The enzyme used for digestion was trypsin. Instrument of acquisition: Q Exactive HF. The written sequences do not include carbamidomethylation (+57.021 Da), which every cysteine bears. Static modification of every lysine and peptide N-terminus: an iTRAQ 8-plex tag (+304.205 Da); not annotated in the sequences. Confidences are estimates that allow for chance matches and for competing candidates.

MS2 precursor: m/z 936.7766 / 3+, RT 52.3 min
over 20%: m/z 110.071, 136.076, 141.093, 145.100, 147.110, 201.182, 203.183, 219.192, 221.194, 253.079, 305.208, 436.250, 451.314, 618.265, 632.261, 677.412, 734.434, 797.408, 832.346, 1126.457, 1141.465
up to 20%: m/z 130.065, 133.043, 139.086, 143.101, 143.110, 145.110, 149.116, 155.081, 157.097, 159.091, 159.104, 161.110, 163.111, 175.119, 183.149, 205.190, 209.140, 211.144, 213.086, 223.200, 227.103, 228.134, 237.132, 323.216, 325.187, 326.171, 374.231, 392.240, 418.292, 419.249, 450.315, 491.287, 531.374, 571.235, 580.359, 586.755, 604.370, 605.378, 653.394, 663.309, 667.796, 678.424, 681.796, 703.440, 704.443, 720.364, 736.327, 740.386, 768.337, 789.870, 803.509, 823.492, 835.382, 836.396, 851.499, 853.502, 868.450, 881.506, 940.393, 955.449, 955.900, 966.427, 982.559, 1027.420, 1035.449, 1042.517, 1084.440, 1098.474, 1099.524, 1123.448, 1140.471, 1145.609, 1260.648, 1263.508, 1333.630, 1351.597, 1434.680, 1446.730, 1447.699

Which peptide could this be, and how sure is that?
NWDDMCHVWDYTFGPEK
Certainty: 99%

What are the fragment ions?
110.071: imm(H)
451.314: y1
632.261: b7++
1126.457: b6
136.076: imm(Y)
734.434: y4
832.346: b10++
677.412: y3
681.796: b8++
835.382: b4
159.091: imm(W)
881.506: y5
580.359: y2
133.043: imm(C(cam))
966.427: b5
419.249: b1
720.364: b3
982.559: y6
1446.730: y9
1145.609: y7
1263.508: b7
955.900: b12-NH3++
1260.648: y8

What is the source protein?
Actin-related protein 2 (C7M84_010623, A0A423T3P0), residues 81 to 97.

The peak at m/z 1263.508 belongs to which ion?
mz=1263.508; ion=b7; description=the first 7 residues (NWDDMCH), charge 1+